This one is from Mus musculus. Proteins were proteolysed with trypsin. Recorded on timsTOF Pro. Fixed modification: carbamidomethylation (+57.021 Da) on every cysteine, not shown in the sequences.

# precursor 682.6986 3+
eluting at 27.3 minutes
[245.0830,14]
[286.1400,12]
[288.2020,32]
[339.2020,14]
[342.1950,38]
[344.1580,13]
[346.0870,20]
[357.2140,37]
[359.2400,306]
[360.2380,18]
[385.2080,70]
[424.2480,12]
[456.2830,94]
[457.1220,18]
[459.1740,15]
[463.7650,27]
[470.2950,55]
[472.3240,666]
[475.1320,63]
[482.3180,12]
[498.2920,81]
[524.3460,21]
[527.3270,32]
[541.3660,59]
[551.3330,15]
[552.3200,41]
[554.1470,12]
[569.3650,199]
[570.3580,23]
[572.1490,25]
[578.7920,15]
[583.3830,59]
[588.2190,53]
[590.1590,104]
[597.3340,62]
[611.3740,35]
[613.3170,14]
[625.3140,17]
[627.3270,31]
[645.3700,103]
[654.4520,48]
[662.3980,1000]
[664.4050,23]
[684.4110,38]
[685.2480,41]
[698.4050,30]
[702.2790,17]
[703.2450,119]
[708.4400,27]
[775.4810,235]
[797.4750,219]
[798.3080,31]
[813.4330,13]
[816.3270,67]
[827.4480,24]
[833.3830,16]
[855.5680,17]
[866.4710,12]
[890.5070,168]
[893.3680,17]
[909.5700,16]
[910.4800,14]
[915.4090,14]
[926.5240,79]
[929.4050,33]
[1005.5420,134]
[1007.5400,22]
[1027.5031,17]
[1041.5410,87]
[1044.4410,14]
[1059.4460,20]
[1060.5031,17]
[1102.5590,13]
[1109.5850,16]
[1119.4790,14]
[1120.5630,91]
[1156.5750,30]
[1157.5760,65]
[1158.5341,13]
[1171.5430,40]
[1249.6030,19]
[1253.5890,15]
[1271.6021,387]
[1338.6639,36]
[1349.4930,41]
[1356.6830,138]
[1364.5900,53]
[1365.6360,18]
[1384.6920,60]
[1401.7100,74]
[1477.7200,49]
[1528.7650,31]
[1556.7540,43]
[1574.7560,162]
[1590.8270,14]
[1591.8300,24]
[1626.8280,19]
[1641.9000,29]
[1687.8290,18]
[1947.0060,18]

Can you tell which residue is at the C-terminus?
R = arginine.

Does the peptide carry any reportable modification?
Yes. What should be reported: oxidation to kynurenine on W13.

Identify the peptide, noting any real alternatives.
VKEVLLDEDDDLW(+3.99)IALR, probability 0.90

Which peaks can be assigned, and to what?
288.2020 is y2, 339.2020 is b3-H2O, 346.0870 is internal-DDD, 357.2140 is b3, 359.2400 is y3, 456.2830 is b4, 459.1740 is internal-DDDL, 463.7650 is b8++, 470.2950 is internal-KEVL, 472.3240 is y4, 475.1320 is internal-DEDD, 569.3650 is b5, 578.7920 is b10++, 625.3140 is y10++, 645.3700 is y5-NH3, 662.3980 is y5, 775.4810 is y6, 797.4750 is b7, 890.5070 is y7, 926.5240 is b8, 1005.5420 is y8, 1041.5410 is b9, 1102.5590 is y9-H2O, 1120.5630 is y9, 1156.5750 is b10, 1249.6030 is y10, 1253.5890 is b11-H2O, 1271.6021 is b11, 1356.6830 is a12, 1384.6920 is b12, 1477.7200 is y12, 1556.7540 is b13-H2O, 1574.7560 is b13, 1687.8290 is b14, 1947.0060 is y16

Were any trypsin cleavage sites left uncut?
Yes: after K2 (1 in all).

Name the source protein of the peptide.
Syntaxin-binding protein 1 (Stxbp1, O08599), residues 276 to 292.

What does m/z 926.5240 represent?
You are looking at b8 at m/z 926.5240, which corresponds to the first 8 residues (VKEVLLDE), charge 1+.